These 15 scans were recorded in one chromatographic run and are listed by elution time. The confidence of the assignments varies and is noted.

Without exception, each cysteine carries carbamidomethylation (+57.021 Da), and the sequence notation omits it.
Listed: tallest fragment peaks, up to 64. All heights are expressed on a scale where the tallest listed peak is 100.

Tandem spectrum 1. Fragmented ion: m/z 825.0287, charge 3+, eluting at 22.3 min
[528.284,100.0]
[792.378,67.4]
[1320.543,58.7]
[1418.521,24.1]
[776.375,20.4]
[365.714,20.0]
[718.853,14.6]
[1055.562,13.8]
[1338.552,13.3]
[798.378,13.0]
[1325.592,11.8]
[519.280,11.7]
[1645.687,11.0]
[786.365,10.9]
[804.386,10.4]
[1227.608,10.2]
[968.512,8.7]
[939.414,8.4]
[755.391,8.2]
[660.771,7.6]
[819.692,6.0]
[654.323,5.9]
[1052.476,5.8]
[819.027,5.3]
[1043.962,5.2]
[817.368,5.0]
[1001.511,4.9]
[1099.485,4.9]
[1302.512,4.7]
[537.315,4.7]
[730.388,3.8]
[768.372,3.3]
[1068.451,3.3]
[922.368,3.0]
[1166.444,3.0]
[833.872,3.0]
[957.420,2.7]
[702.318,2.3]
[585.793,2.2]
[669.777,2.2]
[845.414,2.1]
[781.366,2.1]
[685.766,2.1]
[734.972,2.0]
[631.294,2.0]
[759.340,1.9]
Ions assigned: y9++ (528.284), p-H3PO4+++ (792.378), b12-H3PO4+ (1320.543), b12+ (1418.521), y13++ (776.375), y12++ (718.853), y9+ (1055.562), y9-H2O++ (519.280), b15-H3PO4+ (1645.687), b9-H3PO4+ (939.414), b12-H3PO4++ (660.771), y11++ (654.323), b19-H3PO4++ (1052.476), p-H2O+++ (819.027), y6+ (730.388), b10-H3PO4+ (1068.451), b8+ (922.368), b10+ (1166.444), y14++ (833.872), y10++ (585.793), y7+ (845.414)
Ranking:
- SLAPDRS[Phospho]DDEHDPLDNTSRPR: 0.80
- S[Phospho]LAPDRSDDEHDPLDNTSRPR: 0.10

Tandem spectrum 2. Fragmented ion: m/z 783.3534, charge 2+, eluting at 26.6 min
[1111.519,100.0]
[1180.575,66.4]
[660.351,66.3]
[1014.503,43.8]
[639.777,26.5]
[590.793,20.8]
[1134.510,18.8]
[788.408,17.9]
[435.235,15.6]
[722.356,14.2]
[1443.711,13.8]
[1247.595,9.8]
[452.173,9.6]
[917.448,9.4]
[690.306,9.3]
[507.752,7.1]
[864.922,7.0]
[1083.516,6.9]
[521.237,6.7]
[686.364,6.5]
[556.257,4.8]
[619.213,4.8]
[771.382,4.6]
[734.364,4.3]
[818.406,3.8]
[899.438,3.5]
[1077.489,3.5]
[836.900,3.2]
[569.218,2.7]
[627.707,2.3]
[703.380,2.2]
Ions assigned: y10-H3PO4+ (1180.575), y5+ (660.351), y8+ (1014.503), y10++ (639.777), y10-H3PO4++ (590.793), y6+ (788.408), y3+ (435.235), y7+ (917.448), y8++ (507.752), y9-H3PO4+ (1083.516), internal PS[Phospho]PEQ (619.213), y6-NH3+ (771.382), p-H3PO4++ (734.364), y7-H2O+ (899.438)
Ranking:
- TSVPS[Phospho]PEQPQPYR: 0.99
Molecular formula: C65H101N18O25P | Calculated mass: 1564.6923 Da | Precursor mass error: -0.0 ppm | Bond coverage: 6 of 12

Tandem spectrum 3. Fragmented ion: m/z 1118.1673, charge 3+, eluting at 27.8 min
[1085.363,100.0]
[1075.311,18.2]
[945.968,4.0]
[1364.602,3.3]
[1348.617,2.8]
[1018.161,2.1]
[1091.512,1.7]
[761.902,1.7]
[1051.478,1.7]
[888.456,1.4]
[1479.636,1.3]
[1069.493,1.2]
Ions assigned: b18-H3PO4++ (945.968), y12+ (1364.602), y25-H3PO4++ (1348.617), b14++ (761.902), b17-H3PO4++ (888.456), y13+ (1479.636)
Ranking:
- SDSIRPALNSPVERPSS[Phospho]DQEEGETSAQTER: 0.30
- SDSIRPALNSPVERPS[Phospho]SDQEEGETSAQTER: 0.15
- SDSIRPALNS[Phospho]PVERPSSDQEEGETSAQTER: 0.10
- none of these: 0.45

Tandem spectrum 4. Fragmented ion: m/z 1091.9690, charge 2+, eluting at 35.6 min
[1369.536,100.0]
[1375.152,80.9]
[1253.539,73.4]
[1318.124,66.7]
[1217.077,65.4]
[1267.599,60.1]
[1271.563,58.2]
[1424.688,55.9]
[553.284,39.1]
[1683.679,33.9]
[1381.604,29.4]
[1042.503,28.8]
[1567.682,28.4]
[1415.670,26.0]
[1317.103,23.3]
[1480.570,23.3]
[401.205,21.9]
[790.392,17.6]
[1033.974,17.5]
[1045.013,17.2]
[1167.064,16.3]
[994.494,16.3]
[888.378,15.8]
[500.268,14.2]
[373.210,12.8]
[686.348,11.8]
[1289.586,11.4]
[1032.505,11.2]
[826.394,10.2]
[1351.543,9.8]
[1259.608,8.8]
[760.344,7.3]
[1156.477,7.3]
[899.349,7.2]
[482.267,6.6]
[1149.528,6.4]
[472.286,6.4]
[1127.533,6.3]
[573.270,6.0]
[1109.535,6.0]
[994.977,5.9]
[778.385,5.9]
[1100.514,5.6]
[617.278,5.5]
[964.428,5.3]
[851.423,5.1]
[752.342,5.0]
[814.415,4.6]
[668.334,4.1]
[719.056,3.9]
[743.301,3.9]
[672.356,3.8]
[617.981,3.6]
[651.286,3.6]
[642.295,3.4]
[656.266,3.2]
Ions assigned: y11+ (1369.536), y11-H3PO4+ (1271.563), y13+ (1683.679), y12-NH3+ (1480.570), b4+ (401.205), b5+ (500.268), y3+ (373.210), b6+ (686.348), b11-NH3+ (1289.586), b5-H2O+ (482.267), b7+ (814.415)
Ranking:
- LSEAVWQPEEHYS[Phospho]SSPEK: 0.40
- LSEAVWQPEEHYSSS[Phospho]PEK: 0.35
- LSEAVWQPEEHYSS[Phospho]SPEK: 0.10

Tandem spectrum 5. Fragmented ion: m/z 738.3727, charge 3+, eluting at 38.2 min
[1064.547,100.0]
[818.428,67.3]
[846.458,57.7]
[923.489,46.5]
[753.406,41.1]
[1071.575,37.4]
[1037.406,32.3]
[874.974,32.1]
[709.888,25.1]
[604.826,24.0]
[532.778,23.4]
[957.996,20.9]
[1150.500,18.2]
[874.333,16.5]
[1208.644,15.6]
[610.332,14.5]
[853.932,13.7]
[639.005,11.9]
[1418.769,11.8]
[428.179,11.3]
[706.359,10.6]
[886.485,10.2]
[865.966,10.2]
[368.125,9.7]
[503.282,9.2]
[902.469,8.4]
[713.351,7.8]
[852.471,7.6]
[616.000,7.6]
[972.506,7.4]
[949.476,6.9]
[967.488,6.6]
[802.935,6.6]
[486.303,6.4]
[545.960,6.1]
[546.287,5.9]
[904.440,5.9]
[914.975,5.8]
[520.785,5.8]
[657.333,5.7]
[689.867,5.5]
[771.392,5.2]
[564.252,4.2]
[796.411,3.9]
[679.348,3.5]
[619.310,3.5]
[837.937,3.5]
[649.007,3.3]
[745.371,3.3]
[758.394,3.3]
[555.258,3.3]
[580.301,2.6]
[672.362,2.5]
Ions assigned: y16++ (846.458), y18++ (923.489), y14++ (753.406), y10+ (1071.575), y17++ (874.974), y13++ (709.888), y11++ (604.826), y19-H3PO4++ (957.996), y11+ (1208.644), y13+ (1418.769), y8+ (886.485), y17-H2O++ (865.966), b3+ (368.125), y4+ (503.282), y18+++ (616.000), y15++ (802.935), y18-NH3++ (914.975), y16-NH3++ (837.937)
Ranking:
- TVS[Phospho]PGSVSPIHGQGQVVENLK: 0.95
Molecular formula: C92H154N27O34P | Calculated mass: 2212.0889 Da | Precursor mass error: +3.3 ppm | Bond coverage: 10 of 20

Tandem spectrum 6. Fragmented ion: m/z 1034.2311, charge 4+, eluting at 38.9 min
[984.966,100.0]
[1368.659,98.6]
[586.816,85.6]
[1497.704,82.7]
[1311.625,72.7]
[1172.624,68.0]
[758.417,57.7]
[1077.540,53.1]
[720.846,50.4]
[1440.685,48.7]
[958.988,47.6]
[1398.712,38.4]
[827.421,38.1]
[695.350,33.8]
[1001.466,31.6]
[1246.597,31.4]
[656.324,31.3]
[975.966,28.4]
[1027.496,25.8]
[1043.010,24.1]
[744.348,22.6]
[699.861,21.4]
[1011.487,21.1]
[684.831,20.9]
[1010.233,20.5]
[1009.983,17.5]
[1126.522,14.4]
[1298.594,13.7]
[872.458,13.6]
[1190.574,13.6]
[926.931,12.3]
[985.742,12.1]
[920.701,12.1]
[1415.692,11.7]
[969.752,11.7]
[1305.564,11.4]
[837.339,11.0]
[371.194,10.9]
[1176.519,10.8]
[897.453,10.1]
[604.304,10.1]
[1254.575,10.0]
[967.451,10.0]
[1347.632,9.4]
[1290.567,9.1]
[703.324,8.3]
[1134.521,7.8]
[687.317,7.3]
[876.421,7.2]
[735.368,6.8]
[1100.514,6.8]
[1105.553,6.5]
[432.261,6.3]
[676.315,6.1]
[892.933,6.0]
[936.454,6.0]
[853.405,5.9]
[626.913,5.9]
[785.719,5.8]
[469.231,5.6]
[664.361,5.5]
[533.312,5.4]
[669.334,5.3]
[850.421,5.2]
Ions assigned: y10++ (586.816), y10+ (1172.624), y18-H3PO4++ (958.988), y12+ (1398.712), y15++ (827.421), y28+++ (1001.466), b18-H3PO4++ (975.966), y12++ (699.861), b19-H3PO4++ (1011.487), y21-H3PO4++ (1126.522), b3+ (371.194), b11+ (1347.632), b16++ (892.933), y5+ (664.361), y7+ (850.421)
Ranking:
- LEQPEEDKYSKPTAPAPS[Phospho]APPS[Phospho]PSAPEPPKADLFEQK: 0.75
- LEQPEEDKYSKPT[Phospho]APAPSAPPS[Phospho]PSAPEPPKADLFEQK: 0.10
- none of these: 0.15

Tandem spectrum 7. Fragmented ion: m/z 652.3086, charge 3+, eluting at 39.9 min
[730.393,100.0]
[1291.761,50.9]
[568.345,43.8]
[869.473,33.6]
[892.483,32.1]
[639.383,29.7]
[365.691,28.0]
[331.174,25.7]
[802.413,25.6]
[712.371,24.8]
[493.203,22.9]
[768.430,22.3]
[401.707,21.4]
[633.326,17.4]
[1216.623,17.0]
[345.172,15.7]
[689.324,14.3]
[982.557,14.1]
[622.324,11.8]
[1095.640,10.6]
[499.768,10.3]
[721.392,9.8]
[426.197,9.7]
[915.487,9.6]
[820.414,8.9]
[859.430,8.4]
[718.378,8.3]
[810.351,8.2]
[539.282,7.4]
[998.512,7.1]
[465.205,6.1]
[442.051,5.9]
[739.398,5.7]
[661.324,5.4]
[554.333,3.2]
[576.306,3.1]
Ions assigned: y7+ (730.393), y7++ (365.691), y3-H2O+ (331.174), y7-H2O+ (712.371), y6+ (633.326), b4-H3PO4+ (426.197), y8+ (859.430), b5-H3PO4+ (539.282), b10-H3PO4+ (998.512), b7-H3PO4+ (739.398), y5+ (576.306)
Ranking:
- S[Phospho]IQDLTVTGTEPGQVSSR: 0.70
- SIQDLTVT[Phospho]GTEPGQVSSR: 0.10
- SIQDLT[Phospho]VTGTEPGQVSSR: 0.05
- SIQDLTVTGT[Phospho]EPGQVSSR: 0.05
Likely interfering peptide: VAPEEHPVLLTEAPLNPK (3+, m/z 652.03): y5+ (568.345), y6+ (639.383), y8+ (869.473), y10+ (1095.640), y12+ (1291.761)

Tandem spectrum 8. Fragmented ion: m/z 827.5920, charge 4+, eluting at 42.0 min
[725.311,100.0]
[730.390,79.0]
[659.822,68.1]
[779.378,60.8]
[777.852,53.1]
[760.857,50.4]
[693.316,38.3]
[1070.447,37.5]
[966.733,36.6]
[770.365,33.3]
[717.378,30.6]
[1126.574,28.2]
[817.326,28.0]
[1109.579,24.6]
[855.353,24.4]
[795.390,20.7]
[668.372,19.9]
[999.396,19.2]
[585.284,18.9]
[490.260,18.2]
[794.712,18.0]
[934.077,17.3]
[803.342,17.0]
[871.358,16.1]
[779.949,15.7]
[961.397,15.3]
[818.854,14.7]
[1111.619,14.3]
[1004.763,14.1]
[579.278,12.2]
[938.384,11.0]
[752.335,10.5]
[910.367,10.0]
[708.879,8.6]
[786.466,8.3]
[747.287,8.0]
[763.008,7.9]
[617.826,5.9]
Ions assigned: y12++ (659.822), y14++ (760.857), y7+ (717.378), y4+ (490.260), b8+ (938.384), y14-NH3++ (752.335)
Ranking:
- T[Phospho]PLSFTNPLHS[Phospho]DDSDSDERNSDGAVTQNK: 0.15
- T[Phospho]PLS[Phospho]FTNPLHSDDSDSDERNSDGAVTQNK: 0.15
- T[Phospho]PLSFTNPLHSDDS[Phospho]DSDERNSDGAVTQNK: 0.10
- T[Phospho]PLSFT[Phospho]NPLHSDDSDSDERNSDGAVTQNK: 0.05
- none of these: 0.55

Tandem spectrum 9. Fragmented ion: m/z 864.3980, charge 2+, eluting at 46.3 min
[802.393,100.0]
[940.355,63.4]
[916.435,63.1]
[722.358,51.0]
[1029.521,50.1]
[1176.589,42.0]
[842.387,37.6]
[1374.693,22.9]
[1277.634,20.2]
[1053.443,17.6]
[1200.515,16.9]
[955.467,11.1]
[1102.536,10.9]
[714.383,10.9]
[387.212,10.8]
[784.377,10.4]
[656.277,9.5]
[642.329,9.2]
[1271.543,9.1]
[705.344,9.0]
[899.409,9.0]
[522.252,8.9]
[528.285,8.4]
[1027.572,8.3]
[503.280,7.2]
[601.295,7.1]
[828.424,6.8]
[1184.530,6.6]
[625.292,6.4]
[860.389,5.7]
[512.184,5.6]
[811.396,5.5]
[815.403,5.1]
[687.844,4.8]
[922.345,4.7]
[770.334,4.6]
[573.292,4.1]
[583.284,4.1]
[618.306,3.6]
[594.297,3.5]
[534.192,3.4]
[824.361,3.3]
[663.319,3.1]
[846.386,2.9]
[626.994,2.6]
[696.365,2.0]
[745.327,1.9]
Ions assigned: y7+ (802.393), y8+ (916.435), y13-H3PO4++ (722.358), y9+ (1029.521), y10+ (1176.589), y12+ (1374.693), y11+ (1277.634), b7-H3PO4+ (714.383), y7-H2O+ (784.377), y6+ (705.344), y8-NH3+ (899.409), y4+ (503.280), b6-H3PO4+ (601.295), b8-H3PO4+ (828.424), p-H3PO4++ (815.403), y12++ (687.844), y5+ (618.306), b5-H2O+ (534.192)
Ranking:
- SVS[Phospho]PTFLNPSDENLK: 0.95
Molecular formula: C72H115N18O29P | Calculated mass: 1726.7815 Da | Precursor mass error: -0.0 ppm | Bond coverage: 9 of 14

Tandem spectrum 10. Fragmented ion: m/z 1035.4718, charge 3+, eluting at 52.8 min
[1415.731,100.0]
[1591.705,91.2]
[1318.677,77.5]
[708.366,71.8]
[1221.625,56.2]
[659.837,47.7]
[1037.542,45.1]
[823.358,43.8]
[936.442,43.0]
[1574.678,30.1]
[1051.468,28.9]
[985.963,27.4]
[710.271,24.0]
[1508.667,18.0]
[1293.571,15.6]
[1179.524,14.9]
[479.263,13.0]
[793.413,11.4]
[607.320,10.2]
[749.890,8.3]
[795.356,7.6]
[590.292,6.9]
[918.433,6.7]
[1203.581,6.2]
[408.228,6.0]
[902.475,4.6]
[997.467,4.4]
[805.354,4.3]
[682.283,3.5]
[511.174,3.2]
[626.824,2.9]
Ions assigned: y13+ (1415.731), b14-H3PO4+ (1591.705), y12+ (1318.677), y13++ (708.366), y11+ (1221.625), y12++ (659.837), y9+ (1037.542), b7+ (823.358), b8+ (936.442), b9+ (1051.468), b6+ (710.271), b13+ (1508.667), b11+ (1293.571), b10+ (1179.524), y4+ (479.263), y7+ (793.413), y5+ (607.320), y14-H3PO4++ (749.890), y5-NH3+ (590.292), b8-H2O+ (918.433), y3+ (408.228), b7-H2O+ (805.354), b12-NH3++ (682.283), b4+ (511.174)
Ranking:
- HEDEQALLDQNSQT[Phospho]PPPSPFSVQAFNK: 0.85
- HEDEQALLDQNS[Phospho]QTPPPSPFSVQAFNK: 0.15
Molecular formula: C132H199N36O49P | Calculated mass: 3103.3924 Da | Precursor mass error: +0.4 ppm | Bond coverage: 16 of 26

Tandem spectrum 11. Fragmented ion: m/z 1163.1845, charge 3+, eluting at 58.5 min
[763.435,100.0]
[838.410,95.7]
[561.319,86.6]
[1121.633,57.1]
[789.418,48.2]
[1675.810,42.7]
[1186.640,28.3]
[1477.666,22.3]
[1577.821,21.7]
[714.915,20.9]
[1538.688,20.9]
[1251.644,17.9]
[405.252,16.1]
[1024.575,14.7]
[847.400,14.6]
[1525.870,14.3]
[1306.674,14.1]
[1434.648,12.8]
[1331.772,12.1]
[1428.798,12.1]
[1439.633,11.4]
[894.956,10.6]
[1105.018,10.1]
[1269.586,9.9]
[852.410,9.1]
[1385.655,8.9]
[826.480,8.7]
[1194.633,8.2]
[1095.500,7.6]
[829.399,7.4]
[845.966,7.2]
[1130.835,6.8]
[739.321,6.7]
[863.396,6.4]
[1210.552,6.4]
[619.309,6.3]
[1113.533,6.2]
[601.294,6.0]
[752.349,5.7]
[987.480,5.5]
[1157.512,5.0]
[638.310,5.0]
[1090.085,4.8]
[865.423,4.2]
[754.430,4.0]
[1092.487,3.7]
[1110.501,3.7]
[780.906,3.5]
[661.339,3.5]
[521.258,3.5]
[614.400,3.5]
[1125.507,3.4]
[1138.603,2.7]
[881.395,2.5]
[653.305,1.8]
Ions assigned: y14++ (838.410), y14-H3PO4++ (789.418), y14+ (1675.810), y25++ (1477.666), y14-H3PO4+ (1577.821), y15++ (894.956), y18++ (1105.018), y21++ (1269.586), y14-H2O++ (829.399), y15-H3PO4++ (845.966), y19-H3PO4++ (1113.533), y6+ (752.349), p-NH3+++ (1157.512), y5+ (638.310), y7+ (865.423), y11++ (661.339)
Ranking:
- VEM[Oxidation]GTSSQNDVDM[Oxidation]SWIPQETLNQINKAS[Phospho]PR: 0.90
Molecular formula: C141H228N41O56PS2 | Calculated mass: 3486.5433 Da | Precursor mass error: -3.3 ppm | Bond coverage: 9 of 29

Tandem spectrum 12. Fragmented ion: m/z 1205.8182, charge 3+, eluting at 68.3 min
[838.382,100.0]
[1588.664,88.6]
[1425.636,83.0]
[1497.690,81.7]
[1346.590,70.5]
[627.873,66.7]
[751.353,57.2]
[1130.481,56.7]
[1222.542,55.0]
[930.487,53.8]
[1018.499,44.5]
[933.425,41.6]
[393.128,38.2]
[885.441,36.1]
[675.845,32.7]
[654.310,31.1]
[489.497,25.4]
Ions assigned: y8+ (838.382), y12+ (1346.590), y7+ (751.353), y10+ (1130.481), b10-H2O+ (1222.542), b8+ (930.487), y6+ (654.310)
Ranking:
- EKPSFIDLET[Phospho]FNAGSDVGS[Phospho]DSEYESPFM[Oxidation]GGAR: 0.10
- EKPSFIDLETFNAGSDVGS[Phospho]DS[Phospho]EYESPFM[Oxidation]GGAR: 0.10
- EKPSFIDLETFNAGS[Phospho]DVGS[Phospho]DSEYESPFM[Oxidation]GGAR: 0.10
- EKPSFIDLET[Phospho]FNAGSDVGSDS[Phospho]EYESPFM[Oxidation]GGAR: 0.10
- none of these: 0.60

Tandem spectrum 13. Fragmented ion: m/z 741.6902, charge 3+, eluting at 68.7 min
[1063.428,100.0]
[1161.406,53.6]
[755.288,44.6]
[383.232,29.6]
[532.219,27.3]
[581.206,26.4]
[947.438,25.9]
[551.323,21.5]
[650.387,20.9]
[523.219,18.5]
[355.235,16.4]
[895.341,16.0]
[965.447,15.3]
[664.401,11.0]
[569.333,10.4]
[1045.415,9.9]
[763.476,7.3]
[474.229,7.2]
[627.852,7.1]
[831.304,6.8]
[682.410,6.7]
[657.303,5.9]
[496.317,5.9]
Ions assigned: y10-H3PO4+ (1063.428), y10+ (1161.406), y6+ (755.288), internal LPTA (383.232), y10-H3PO4++ (532.219), y10++ (581.206), b6-H2O+ (551.323), y8-H3PO4+ (895.341), b7-H2O+ (664.401), b6+ (569.333), b7+ (682.410), y6-H3PO4+ (657.303)
Ranking:
- SVLPTAIPAVLPAAS[Phospho]PCSS[Phospho]PK: 0.70
- SVLPTAIPAVLPAAS[Phospho]PCS[Phospho]SPK: 0.15

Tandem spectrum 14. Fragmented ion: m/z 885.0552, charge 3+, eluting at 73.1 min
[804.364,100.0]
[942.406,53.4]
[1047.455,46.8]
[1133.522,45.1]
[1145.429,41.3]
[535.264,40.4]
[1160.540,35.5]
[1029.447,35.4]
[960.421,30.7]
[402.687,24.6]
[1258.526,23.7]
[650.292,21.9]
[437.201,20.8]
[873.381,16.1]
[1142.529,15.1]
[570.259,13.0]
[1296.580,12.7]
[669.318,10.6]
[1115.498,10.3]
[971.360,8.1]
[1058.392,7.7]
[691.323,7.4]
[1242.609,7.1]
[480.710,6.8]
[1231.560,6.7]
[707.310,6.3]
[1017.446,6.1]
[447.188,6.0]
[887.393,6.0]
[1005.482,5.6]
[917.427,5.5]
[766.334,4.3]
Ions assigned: y7+ (804.364), y10-H3PO4+ (1047.455), b12+ (1133.522), y10+ (1145.429), y4+ (535.264), y11-H3PO4+ (1160.540), y9-H3PO4+ (960.421), y7++ (402.687), y11+ (1258.526), y5+ (650.292), y8-H3PO4++ (437.201), y8-H3PO4+ (873.381), b7-H2O+ (570.259), b13+ (1296.580), b8-H2O+ (669.318), b12-H2O+ (1115.498), y8+ (971.360), y9+ (1058.392), y9-H3PO4++ (480.710), y6+ (707.310), internal SMVE (447.188), b10-H2O+ (887.393)
Ranking:
- SESGGLGVSMVEYVLSSS[Phospho]PGDSCLR: 0.90
Molecular formula: C106H174N29O44PS2 | Calculated mass: 2652.1448 Da | Precursor mass error: -0.4 ppm | Bond coverage: 10 of 24

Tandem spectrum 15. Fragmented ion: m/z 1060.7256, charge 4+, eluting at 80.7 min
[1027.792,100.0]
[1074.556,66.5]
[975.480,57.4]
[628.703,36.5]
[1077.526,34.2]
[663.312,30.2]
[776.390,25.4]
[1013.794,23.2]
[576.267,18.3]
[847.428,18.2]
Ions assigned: y10+ (1074.556), y9+ (975.480), y19-NH3++ (1077.526), y6+ (663.312), y7+ (776.390), y5+ (576.267), y8+ (847.428)
Ranking:
- AASEQQADTSGGDS[Phospho]PKDESKPPFS[Phospho]YAQLIVQAISSAQDR: 0.10
- AASEQQADTSGGDS[Phospho]PKDES[Phospho]KPPFSYAQLIVQAISSAQDR: 0.05
- AASEQQADTS[Phospho]GGDS[Phospho]PKDESKPPFSYAQLIVQAISSAQDR: 0.05
- AAS[Phospho]EQQADTSGGDS[Phospho]PKDESKPPFSYAQLIVQAISSAQDR: 0.05
- none of these: 0.75

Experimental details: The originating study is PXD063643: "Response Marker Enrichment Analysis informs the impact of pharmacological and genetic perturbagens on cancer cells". The sample was sourced from Homo sapiens. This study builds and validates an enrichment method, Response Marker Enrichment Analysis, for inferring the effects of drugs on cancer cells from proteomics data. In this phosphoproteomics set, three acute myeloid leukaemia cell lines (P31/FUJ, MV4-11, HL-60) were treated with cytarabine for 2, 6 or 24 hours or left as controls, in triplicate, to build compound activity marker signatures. Protein digestion was performed with trypsin. The mass spectrometer was Q Exactive.